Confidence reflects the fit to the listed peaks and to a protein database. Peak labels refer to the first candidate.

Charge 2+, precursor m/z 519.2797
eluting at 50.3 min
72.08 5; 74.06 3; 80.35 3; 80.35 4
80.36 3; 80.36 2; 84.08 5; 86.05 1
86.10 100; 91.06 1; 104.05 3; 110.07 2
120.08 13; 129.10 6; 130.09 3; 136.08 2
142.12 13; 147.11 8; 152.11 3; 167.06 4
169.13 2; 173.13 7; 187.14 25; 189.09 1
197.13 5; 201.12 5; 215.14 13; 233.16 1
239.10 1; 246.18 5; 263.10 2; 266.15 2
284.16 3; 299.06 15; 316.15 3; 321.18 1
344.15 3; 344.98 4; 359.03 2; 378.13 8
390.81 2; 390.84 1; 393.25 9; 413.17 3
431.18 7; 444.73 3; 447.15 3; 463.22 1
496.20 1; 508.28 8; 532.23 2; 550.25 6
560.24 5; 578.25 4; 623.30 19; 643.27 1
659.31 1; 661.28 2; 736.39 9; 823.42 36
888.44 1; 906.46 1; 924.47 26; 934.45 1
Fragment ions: y1 147.11 | y2 246.18 | y3 393.25 | y4 508.28 | y5 623.30 | y6 736.39 | y7 823.42 | y8 924.47 | b2 215.14 | y1-18 129.10 | y1-17 130.09 | y8-18 906.46 | b2-18 197.13 | b3-18 284.16 | a2 187.14 | internal-SI-28 173.13 | internal-TS 189.09 | internal-SI 201.12 | internal-DF 263.10 | internal-SID 316.15 | internal-IDD 344.15 | internal-DDF 378.13 | internal-SIDD 431.18 | immonium V 72.08 | immonium T 74.06 | immonium K-17 84.08 | immonium L/I 86.10 | immonium F 120.08
Best match: ITSIDDFVK (99%)
Mods: none | Monoisotopic mass: 1036.5441 Da | Precursor mass error: +0.7 ppm | Share of listed intensity explained: 76% | Bonds covered: 8 of 8 | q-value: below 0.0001 | Measured neutral mass: 1036.545 Da

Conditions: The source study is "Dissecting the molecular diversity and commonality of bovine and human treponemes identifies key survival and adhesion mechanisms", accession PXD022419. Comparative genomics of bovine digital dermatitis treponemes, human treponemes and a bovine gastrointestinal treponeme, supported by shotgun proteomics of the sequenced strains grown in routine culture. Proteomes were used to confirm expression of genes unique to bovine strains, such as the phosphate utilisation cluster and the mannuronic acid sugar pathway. Sample details: organism: Treponema phagedenis; material: cell pellet. Proteins were digested with trypsin. Analysis was carried out on Q Exactive.